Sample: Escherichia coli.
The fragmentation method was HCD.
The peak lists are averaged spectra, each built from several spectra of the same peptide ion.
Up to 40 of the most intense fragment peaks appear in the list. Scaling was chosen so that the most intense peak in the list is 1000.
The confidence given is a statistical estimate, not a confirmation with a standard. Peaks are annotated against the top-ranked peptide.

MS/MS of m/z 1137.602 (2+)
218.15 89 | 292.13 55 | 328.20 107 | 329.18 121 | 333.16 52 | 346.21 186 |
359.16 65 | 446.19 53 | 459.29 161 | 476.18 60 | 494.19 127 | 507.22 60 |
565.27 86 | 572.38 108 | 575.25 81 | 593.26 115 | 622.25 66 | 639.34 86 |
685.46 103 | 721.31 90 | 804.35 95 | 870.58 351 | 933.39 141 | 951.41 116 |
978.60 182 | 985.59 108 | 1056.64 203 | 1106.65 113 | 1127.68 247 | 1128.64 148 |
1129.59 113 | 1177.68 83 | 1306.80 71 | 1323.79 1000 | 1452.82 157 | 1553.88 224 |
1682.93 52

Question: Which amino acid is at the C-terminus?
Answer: Lysine (K).

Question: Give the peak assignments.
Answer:
ion	m/z
y13	1323.79
y8	870.58
y11	1127.68
y15	1553.88
y10	1056.64
y3	346.21
y4	459.29
y14	1452.82
b9-H2O	933.39
y3-NH3	329.18
b9	951.41
b6	593.26
y9	985.59
y5	572.38
y3-H2O	328.20
y6	685.46
b8-H2O	804.35
b7	721.31
y2	218.15
a6	565.27
b6-H2O	575.25
y13-NH3	1306.80
int. QTE	359.16
int. SGF	292.13
b5	446.19
int. GFQ	333.16

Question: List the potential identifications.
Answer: VDSSGFQTEPVAADGKLLIQAK
Assignment confidence: secure, 99%

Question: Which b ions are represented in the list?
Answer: b5, b6, b7 and b9.

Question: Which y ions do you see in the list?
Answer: y2, y3, y4, y5, y6, y8, y9, y10, y11, y13, y14 and y15.

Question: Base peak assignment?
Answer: The m/z 1323.79 peak is y13, meaning the last 13 residues (PVAADGKLLIQAK), charge 1+.